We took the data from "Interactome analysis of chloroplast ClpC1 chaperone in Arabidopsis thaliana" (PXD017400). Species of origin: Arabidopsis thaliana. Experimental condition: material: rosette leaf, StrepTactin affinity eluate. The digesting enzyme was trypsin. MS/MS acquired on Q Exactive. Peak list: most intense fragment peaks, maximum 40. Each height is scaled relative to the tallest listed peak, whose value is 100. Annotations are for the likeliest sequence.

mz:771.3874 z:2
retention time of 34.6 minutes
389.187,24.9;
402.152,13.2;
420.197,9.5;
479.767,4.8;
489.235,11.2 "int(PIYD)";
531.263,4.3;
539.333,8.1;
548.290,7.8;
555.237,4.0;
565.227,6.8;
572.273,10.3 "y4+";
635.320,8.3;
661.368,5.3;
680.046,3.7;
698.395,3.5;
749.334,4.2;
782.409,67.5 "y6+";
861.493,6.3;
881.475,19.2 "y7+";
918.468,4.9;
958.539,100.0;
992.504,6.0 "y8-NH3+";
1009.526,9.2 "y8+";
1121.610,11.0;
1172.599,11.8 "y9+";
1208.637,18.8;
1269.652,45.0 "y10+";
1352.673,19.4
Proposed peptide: SGQPYQVPIYDFK
Conf.: confident
Modified residues: none
Calculated mass: 1540.7562 Da
Matched intensity: 40%
Precursor neutral mass: 1540.760 Da